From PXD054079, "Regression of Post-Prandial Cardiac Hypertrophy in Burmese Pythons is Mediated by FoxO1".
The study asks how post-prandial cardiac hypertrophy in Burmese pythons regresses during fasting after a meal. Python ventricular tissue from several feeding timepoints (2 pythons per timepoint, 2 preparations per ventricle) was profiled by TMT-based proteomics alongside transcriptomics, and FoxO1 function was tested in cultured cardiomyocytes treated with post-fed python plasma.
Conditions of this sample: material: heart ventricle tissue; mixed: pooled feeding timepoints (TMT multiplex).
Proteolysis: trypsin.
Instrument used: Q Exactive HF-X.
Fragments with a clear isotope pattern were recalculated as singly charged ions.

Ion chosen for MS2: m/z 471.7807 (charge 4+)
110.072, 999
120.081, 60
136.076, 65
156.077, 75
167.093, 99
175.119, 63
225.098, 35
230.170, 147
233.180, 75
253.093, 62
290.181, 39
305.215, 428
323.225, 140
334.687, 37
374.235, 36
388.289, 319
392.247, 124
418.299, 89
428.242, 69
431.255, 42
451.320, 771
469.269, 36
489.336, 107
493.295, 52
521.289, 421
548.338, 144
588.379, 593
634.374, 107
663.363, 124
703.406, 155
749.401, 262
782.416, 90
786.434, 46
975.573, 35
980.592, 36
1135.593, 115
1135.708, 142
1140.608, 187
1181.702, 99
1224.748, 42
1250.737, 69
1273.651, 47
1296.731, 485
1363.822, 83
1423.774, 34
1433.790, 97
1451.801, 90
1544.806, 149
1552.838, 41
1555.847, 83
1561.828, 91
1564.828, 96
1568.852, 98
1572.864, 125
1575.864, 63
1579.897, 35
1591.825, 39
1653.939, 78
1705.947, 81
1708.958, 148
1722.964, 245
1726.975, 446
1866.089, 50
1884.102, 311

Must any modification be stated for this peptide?
Yes, record a TMTpro tag on the N-terminus, a TMTpro tag on K5, deamidation on N6 and a TMTpro tag on K8.

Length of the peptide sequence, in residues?
Length: 8 residues.

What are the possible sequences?
[+304.2071]-SELDK[+304.2071]N[+0.9840]HK[+304.2071]
Reliability: 99%

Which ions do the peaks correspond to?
{"110.072": "imm H", "225.098": "int. N[+0.9840]H-CO", "253.093": "int. N[+0.9840]H", "305.215": "cleaved tag", "392.247": "b(1)", "451.320": "y(1)", "493.295": "a(2)", "521.289": "b(2)", "548.338": "int. DK[+304.2071]", "588.379": "y(2)", "634.374": "b(3)", "663.363": "int. DK[+304.2071]N[+0.9840]", "703.406": "y(3)", "749.401": "b(4)", "1135.708": "y(4)", "1181.702": "b(5)", "1250.737": "y(5)", "1296.731": "b(6)", "1363.822": "y(6)", "1433.790": "b(7)", "1884.102": "precursor"}

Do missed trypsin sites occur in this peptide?
Cleavage did not occur after K5; the total is 1.